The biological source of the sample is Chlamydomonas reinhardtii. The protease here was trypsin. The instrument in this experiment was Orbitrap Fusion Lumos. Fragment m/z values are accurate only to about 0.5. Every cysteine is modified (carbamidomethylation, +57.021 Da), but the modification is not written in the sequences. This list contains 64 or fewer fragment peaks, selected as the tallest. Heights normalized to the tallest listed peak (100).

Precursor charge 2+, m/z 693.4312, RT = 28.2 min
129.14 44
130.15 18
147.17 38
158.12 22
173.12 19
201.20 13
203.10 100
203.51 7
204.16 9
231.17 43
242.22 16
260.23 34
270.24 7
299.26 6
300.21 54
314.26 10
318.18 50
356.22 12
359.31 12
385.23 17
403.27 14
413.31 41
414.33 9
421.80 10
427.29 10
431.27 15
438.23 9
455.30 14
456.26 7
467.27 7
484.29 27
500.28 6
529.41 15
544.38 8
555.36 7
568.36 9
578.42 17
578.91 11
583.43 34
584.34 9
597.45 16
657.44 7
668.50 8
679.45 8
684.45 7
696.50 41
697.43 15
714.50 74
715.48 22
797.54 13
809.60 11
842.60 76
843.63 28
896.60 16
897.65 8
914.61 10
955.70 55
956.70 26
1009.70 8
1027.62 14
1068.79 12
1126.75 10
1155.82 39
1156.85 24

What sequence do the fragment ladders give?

The uncharged mass of the precursor at m/z 693.4312 (2+) is 1384.848 Da.

y ions in order from the C-terminus, measured from water plus a proton (19.018):
y1 147.17: +128.15 = K/Q
y2 260.23: +113.06 = L/I
y3 359.31: +99.08 = V
y5 529.41: +170.10 = possibly A + V, or G + L/I (order not shown)
y6 657.44: +128.03 = K/Q
y7 714.50: +57.06 = G
y8 842.60: +128.10 = K/Q
y9 955.70: +113.10 = L/I
y10 1068.79: +113.09 = L/I
y11 1155.82: +87.03 = S
Subtracting the last y ion from MH+: 230.04 = possibly D + D, or E + T, or M + V (order not shown)

Series: b; read from: N-terminus; start: a proton (1.007):
b2 231.17: +230.16 = possibly D + D, or E + T, or M + V (order not shown)
b3 318.18: +87.01 = S
b4 431.27: +113.09 = L/I
b5 544.38: +113.11 = L/I
b? 914.61: +370.23 = a gap, not read here
b? 1027.62: +113.01 = L/I
b? 1126.75: +99.13 = V
The whole peptide (MH+ - H2O) lies 241.09 above the last b ion, matching possibly K/Q + L/I (order not shown)

Between the cleavages of b 914.61 and y 529.41, by the precursor mass: 57.16 = G

What the steps support is <gap 230.16>SLL(K/Q)G(K/Q)GLVL(K/Q); they leave the rest open. L = Leu or Ile.

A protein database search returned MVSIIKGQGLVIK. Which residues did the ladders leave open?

230.16 = MV (calculated 230.109)
Its calculated mass is 1384.848 Da, and the precursor gives 1384.848.

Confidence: secure, 99%
Peak assignments:
129.14: y1-H2O
147.17: y1
203.10: a2
231.17: b2
242.22: y2-H2O
260.23: y2
300.21: b3-H2O
318.18: b3
359.31: y3
403.27: a4
413.31: b4-H2O
414.33: b4-H2O iso1
421.80: y8++
431.27: b4
455.30: y4-NH3
529.41: y5
544.38: b5
578.42: y11++
657.44: y6
684.45: p-H2O++
714.50: y7
715.48: y7 iso1
842.60: y8
843.63: y8 iso1
896.60: b9-H2O
914.61: b9
955.70: y9
956.70: y9 iso1
1009.70: b10-H2O
1027.62: b10
1068.79: y10
1126.75: b11
1155.82: y11
1156.85: y11 iso1